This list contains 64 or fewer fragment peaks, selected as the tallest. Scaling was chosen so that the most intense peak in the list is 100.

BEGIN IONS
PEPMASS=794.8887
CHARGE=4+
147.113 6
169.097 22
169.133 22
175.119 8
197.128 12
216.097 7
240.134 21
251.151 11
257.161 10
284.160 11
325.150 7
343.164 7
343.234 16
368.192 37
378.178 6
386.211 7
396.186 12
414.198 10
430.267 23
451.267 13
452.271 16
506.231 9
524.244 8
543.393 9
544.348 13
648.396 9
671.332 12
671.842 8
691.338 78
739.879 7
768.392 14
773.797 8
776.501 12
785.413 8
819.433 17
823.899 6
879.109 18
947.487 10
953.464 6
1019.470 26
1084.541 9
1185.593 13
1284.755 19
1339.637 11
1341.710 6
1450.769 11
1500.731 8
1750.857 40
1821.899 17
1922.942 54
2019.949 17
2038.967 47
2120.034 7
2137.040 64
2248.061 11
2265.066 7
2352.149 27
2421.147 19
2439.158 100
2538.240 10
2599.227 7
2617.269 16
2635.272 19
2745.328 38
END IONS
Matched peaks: {"2439.158": "y_24", "691.338": "y_7", "2137.040": "y_21", "1922.942": "y_19", "1750.857": "y_17", "2745.328": "y_27-H2O", "368.192": "internal-PAAQ", "2352.149": "y_23", "1019.470": "y_20²⁺", "169.097": "internal-PA", "169.133": "internal-PV-CO", "240.134": "internal-PAA", "2635.272": "y_26", "2421.147": "y_24-H2O", "879.109": "y_26³⁺", "1821.899": "y_18", "819.433": "y_8", "2019.949": "y_20-H2O", "2617.269": "y_26-H2O", "768.392": "y_15²⁺", "1185.593": "y_11", "197.128": "internal-PV", "396.186": "b_5-H2O", "284.160": "internal-PVS", "2248.061": "y_22-NH3", "2538.240": "y_25", "947.487": "y_9", "257.161": "internal-QK", "414.198": "b_5", "1084.541": "y_10", "524.244": "b_6-H2O", "175.119": "y_1", "343.164": "b_4", "2265.066": "y_22", "325.150": "b_4-H2O", "2120.034": "y_21-NH3", "739.879": "y_14²⁺", "216.097": "internal-SQ", "823.899": "y_16-NH3²⁺", "1341.710": "y_13", "953.464": "y_19-NH3²⁺"}
Proposed peptide: SSPAAQPVSSQVDTASQGHGVTHQKPASSSSR
Probability correct: 99%
Chemical formula: C129H210N44O50 | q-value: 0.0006 | Protein match: 5'-3' exoribonuclease 1 (Xrn1, G3GSY8) | Protein's organism: Cricetulus griseus

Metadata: Sample from Cricetulus griseus. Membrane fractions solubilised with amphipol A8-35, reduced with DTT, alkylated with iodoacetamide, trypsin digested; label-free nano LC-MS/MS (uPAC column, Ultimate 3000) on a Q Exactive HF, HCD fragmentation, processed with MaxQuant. Conditions of this sample: strain: CHO cells; material: cells; extract: membrane fraction. The protease used was trypsin. These spectra were measured on Q Exactive HF. The software merged each recognised isotope cluster into one peak at charge 1.